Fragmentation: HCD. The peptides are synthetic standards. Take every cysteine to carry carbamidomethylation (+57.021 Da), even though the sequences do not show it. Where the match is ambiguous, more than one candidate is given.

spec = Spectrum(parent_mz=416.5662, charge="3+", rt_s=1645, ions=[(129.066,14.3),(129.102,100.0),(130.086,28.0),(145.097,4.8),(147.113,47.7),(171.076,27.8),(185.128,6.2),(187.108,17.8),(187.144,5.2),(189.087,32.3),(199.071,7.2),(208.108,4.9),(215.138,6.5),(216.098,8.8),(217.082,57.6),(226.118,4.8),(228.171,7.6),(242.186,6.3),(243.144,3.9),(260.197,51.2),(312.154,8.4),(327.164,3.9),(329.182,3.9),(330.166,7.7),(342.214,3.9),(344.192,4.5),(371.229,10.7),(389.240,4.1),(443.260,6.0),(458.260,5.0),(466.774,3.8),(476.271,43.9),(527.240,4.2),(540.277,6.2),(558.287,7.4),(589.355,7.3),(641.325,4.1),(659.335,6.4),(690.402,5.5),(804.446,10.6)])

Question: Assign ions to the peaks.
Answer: 147.113 = y1 +K, 260.197 = y2 +I, 389.240 = y3 +E, 476.271 = y4 +S, 589.355 = y5 +L, 690.402 = y6 +T, 804.446 = y7 +N, 466.774 = y8++ +K, 217.082 = b2 +TD, 558.287 = b5 +VKN, 659.335 = b6 +T, 129.102 = y1-H2O, 130.086 = y1-NH3, 242.186 = y2-H2O, 371.229 = y3-H2O, 458.260 = y4-H2O, 199.071 = b2-H2O, 540.277 = b5-H2O, 641.325 = b6-H2O, 189.087 = a2, 187.144 = int. TL-CO, 215.138 = int. TL, 216.098 = int. NT, 228.171 = int. VK, 243.144 = int. KN, 312.154 = int. LSE-H2O, 329.182 = int. NTL, 330.166 = int. LSE, 342.214 = int. VKN, 344.192 = int. KNT, 443.260 = int. VKNT

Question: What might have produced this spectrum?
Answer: TDVKNTLSEIK
How sure: 99%

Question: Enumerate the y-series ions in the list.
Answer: y1, y2, y3, y4, y5, y6, y7 and y8.

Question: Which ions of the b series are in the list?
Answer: b2, b5 and b6.

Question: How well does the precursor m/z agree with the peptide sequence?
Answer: Calculation gives m/z 416.5662, hence an error of -0.1 ppm.

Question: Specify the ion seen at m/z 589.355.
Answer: The m/z 589.355 peak is y5, meaning the last 5 residues (LSEIK), charge 1+.